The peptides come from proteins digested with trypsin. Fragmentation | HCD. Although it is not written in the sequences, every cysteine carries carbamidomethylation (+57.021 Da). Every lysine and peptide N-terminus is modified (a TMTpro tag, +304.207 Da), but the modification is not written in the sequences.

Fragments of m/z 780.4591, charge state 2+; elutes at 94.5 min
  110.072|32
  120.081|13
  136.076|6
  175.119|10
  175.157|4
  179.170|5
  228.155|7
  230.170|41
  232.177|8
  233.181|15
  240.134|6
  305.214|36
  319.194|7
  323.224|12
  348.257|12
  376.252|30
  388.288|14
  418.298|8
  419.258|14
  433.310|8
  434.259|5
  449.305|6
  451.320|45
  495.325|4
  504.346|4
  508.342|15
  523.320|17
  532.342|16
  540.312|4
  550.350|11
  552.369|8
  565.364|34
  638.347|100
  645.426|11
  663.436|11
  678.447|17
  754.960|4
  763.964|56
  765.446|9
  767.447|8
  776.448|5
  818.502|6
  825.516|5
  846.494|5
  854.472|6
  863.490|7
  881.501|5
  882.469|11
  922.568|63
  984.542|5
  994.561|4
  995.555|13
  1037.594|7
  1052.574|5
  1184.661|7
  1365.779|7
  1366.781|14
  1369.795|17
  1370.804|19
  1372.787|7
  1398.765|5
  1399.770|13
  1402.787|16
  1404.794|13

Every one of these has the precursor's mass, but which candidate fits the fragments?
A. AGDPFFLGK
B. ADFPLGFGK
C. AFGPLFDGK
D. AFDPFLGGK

D, that is, AFDPFLGGK.

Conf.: 99%
Annotation:
120.081	imm F
305.214	intact tag
348.257	a(1)
376.252	b(1)
433.310	y(1)-18
451.320	y(1)
495.325	a(2)
508.342	y(2)
523.320	b(2)
565.364	y(3)
638.347	b(3)
678.447	y(4)
825.516	y(5)
854.472	a(5)
882.469	b(5)
922.568	y(6)
995.555	b(6)
1037.594	y(7)
1052.574	b(7)
1184.661	y(8)